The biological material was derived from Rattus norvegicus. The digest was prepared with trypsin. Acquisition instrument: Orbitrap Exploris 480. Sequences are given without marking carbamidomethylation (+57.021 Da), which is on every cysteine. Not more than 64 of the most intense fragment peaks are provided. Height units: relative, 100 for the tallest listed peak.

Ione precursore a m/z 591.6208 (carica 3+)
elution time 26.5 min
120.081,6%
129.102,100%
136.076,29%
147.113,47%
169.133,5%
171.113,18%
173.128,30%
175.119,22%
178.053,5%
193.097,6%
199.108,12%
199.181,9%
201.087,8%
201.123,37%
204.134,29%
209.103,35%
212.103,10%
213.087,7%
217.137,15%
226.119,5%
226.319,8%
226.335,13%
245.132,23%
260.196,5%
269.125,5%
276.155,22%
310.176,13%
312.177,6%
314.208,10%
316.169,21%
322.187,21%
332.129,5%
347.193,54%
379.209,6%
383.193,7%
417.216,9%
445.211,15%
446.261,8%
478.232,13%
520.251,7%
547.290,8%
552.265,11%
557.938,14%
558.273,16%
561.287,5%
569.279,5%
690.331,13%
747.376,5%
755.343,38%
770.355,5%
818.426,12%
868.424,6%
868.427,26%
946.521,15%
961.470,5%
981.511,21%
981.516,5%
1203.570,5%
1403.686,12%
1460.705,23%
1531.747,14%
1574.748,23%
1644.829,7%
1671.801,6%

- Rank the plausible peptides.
  TPNGPNMDKKEDLEGK (confidence 99%)

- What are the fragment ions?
  129.102 is y1-H2O, 147.113 is y1, 171.113 is a2, 199.108 is b2, 204.134 is y2, 269.125 is int(PNG), 446.261 is y4, 557.938 is y15(3+), 558.273 is y15(3+) isotope, 561.287 is y5, 690.331 is y6, 818.426 is y7, 946.521 is y8, 1403.686 is y12, 1460.705 is y13, 1574.748 is y14, 1671.801 is y15